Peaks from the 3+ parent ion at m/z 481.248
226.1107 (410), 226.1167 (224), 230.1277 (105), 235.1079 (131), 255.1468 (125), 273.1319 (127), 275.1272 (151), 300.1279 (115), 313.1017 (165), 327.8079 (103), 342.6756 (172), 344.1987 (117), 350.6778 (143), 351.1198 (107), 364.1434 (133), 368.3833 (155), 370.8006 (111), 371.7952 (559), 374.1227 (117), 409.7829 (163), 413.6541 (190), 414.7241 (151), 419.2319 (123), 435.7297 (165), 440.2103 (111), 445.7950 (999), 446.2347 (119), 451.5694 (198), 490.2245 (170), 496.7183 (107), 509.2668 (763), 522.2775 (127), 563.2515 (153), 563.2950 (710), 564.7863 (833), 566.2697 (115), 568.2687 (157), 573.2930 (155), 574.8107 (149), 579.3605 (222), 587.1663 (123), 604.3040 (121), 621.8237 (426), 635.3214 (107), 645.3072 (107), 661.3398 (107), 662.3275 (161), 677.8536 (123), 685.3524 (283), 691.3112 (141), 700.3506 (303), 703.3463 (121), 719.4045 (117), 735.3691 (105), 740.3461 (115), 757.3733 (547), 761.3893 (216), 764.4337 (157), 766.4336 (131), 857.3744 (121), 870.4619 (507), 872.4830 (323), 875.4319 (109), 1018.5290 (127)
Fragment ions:
m/z 255.1468: y2-17
m/z 350.6778: y5^2
m/z 435.7297: y7^2
m/z 509.2668: y8^2
m/z 563.2950: y4
m/z 564.7863: y9-17^2
m/z 573.2930: y9^2
m/z 621.8237: y10^2
m/z 700.3506: y5
m/z 740.3461: y6-17
m/z 757.3733: y6
m/z 870.4619: y7
Best candidate: AQPQFLGHYQPR (confidence 0.99)
Mods: none | Backbone bonds with an ion: 7 of 11 | Source protein: Glycosyltransferase family 99 protein WbsX (CCNA_00669, A0A0H3C4C1) | Taxon: Caulobacter vibrioides | Measured neutral mass: 1440.722 Da

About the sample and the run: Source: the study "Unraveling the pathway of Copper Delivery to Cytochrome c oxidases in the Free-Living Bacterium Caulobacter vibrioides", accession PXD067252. Origin (species): Caulobacter vibrioides NA1000. Sample conditions: strain: NA1000; material: whole cells. The protease used was trypsin. For these measurements the instrument was timsTOF Pro.